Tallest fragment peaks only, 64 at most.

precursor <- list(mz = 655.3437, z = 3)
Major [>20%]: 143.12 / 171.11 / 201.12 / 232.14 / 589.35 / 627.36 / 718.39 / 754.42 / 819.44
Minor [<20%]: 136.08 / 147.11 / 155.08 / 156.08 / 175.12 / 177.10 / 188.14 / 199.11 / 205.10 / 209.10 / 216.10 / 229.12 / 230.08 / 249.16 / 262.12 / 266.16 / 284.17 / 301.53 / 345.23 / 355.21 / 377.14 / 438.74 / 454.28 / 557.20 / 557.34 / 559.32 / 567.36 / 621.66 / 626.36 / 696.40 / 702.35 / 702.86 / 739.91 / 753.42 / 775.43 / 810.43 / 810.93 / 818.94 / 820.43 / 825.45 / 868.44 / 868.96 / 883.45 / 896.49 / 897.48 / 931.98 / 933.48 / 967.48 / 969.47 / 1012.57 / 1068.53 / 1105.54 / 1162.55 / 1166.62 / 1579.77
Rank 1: TPEEVRAEGVAEELVAHK - 0.99
Molecular formula: C84H138N24O30
Matched intensity: 29%
Protein: Glucose-6-phosphate isomerase (pgi, A0ABY6IHD2)
Position in protein: 443-460
Taxon: Streptomyces peucetius
Measured neutral mass: 1963.009 Da
Residues whose order the peaks leave open: V5-G9
Peaks accounted for: a2+ 171.11; y14++ 754.42; y17+++ 621.66; y16++ 883.45; y2-H2O+ 266.16; b2+ 199.11; y2+ 284.17; y3+ 355.21; b10+ 1068.53; y15++ 818.94; y8+ 896.49; y6+ 696.40; y4+ 454.28; y1+ 147.11; b9+ 969.47; y15-NH3++ isotope 810.93; y7+ 825.45; y17++ 931.98; y5+ 567.36; y15-NH3++ 810.43
Looks chimeric with: FGGDNTEPFLGR (2+, m/z 655.31): y1+ 175.12; b2+ 205.10; y2+ 232.14; b3+ 262.12; y3+ 345.23; y5+ 589.35; y6+ 718.39; y7+ 819.44; y8+ 933.48; y11+ 1162.55

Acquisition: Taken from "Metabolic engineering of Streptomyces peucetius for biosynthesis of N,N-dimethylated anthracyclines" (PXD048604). Derived from Streptomyces peucetius subsp. caesius. Proteins were subjected to digestion with trypsin. Spectra were recorded on Q Exactive HF using HCD fragmentation.